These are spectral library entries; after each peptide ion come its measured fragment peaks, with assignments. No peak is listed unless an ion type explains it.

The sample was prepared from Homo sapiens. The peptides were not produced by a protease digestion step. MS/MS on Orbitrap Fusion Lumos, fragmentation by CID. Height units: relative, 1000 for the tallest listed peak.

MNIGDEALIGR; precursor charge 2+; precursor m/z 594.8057
	229.064/54 b2-NH3+
	232.140/281 y2+
	246.091/361 b2+
	345.224/343 y3+
	359.174/195 b3+
	458.309/201 y4+
	472.264/83 y9++
	529.286/55 y10++
	529.346/188 y5+
	531.223/92 b5+
	643.241/52 b6-NH3+
	658.389/211 y6+
	660.268/56 b6+
	714.271/78 b7-NH3+
	773.417/207 y7+
	827.361/174 b8-NH3+
	830.437/1000 y8+
	844.383/67 b8+
	940.444/169 b9-NH3+
	943.521/608 y9+
	957.473/217 b9+
	1057.565/52 y10+
Probability: 99%

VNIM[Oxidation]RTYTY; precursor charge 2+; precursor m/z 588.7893
	182.081/222 y1+
	214.118/116 b2+
	265.117/104 y2-H2O+
	283.129/478 y2+
	327.202/66 b3+
	446.190/70 y3+
	482.233/184 y7++
	489.247/442 b8-H2O++
	498.253/421 b8++
	530.249/59 y8-H2O++
	630.339/98 b5+
	703.340/184 y5+
	731.389/253 b6+
	850.376/219 y6+
	894.450/1000 b7+
	945.450/70 y7-H2O+
	963.459/307 y7+
	978.465/60 b8-NH3+
	995.501/298 b8+
Probability: 99%

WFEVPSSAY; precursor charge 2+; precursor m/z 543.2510
	182.081/120 y1+
	253.118/45 y2+
	334.155/23 b2+
	463.197/97 b3+
	524.235/1000 y5+
	562.266/729 b4+
	904.416/201 b8+
Probability: 99%